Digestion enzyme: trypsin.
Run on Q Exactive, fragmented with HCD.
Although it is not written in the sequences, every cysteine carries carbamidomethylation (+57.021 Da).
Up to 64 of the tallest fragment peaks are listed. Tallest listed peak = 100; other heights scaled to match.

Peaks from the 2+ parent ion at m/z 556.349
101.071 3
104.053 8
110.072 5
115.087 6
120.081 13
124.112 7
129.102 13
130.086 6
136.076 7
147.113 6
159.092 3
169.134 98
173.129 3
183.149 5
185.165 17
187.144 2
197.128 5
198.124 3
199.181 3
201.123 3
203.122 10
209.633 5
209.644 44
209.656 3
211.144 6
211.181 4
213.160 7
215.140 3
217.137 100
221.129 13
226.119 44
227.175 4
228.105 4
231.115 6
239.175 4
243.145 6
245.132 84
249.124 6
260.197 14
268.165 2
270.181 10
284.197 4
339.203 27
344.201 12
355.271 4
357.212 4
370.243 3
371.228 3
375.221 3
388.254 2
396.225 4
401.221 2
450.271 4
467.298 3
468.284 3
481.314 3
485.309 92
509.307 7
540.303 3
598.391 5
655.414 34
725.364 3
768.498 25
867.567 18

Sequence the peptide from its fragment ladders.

With a charge of 2+, the precursor at m/z 556.349 amounts to 1110.683 Da as a neutral molecule.

Starting from water plus a proton (19.018), the y series reads from the C-terminus:
y1 147.113: +128.095 = K
y2 260.197: +113.084 = L/I
y3 388.254: +128.057 = Q
y4 485.309: +97.055 = P
y5 598.391: +113.082 = L/I
y6 655.414: +57.023 = G
y7 768.498: +113.084 = L/I
y8 867.567: +99.069 = V
From the end of the y ladder to the whole peptide (MH+): 244.12 = a gap that could be F + P, or L/I + M

b ladder from the N-terminus, baseline proton = 1.007:
b2 245.132: +244.125 = a gap that could be F + P, or L/I + M
b3 344.201: +99.069 = V

Putting the steps together: (244.125 Da)VLGLPQLK. This is not a full sequence. Each L may be isoleucine.

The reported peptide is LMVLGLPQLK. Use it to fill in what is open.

LM weighs 244.125, for the gap of 244.125.
Total: 1110.683 Da calculated, 1110.683 Da from the precursor.

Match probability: 99%
What each peak is:
101.071 immonium Q
104.053 immonium M
129.102 y1-18
130.086 y1-17
147.113 y1
183.149 internal-LP-28
185.165 internal-VL-28
198.124 internal-PQ-28
203.122 internal-MV-28
211.144 internal-LP
213.160 internal-VL
217.137 a2
226.119 internal-PQ
231.115 internal-MV
245.132 b2
260.197 y2
268.165 internal-GLP
270.181 internal-VLG
284.197 internal-LGL
339.203 internal-LPQ
344.201 b3
370.243 y3-18
371.228 y3-17
388.254 y3
396.225 internal-GLPQ
401.221 internal-MVLG
467.298 y4-18
468.284 y4-17
485.309 y4
598.391 y5
655.414 y6
768.498 y7
867.567 y8